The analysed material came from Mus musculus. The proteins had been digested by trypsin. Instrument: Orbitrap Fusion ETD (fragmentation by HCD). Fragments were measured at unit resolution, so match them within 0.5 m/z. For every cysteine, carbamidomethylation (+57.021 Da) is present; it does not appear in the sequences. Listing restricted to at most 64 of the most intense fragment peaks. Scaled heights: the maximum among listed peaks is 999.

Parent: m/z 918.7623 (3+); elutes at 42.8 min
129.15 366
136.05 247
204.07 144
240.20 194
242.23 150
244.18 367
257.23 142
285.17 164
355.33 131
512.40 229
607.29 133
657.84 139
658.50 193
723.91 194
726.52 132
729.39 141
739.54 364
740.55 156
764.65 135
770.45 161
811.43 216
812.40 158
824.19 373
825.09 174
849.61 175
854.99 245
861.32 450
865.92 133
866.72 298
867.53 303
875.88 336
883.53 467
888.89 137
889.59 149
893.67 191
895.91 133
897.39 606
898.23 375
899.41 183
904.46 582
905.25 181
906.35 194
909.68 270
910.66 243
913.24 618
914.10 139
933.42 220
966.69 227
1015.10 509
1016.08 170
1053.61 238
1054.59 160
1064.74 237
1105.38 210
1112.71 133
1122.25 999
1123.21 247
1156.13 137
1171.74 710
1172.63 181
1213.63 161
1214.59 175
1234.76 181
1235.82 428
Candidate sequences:
1. [+43.0058]-IQKVDVYDEGSYTCSVQTQHEPK (moderate)
Explained peaks:
129.15	a(1) or y(1)-H2O
136.05	imm(Y)
244.18	y(2)
257.23	a(2)
285.17	b(2)
512.40	b(4)
657.84	y(11)^2+
726.52	b(6)
739.54	y(12)^2+ or y(6)
811.43	y(14)^2+
824.19	y(21)^3+
867.53	y(7)
875.88	y(15)^2+
889.59	b(7)
933.42	y(16)^2+
966.69	y(8)
1015.10	y(17)^2+
1053.61	y(9)
1054.59	y(9) isotope
1064.74	y(18)^2+
1122.25	y(19)^2+
1171.74	y(20)^2+
1213.63	y(10)
1235.82	y(21)^2+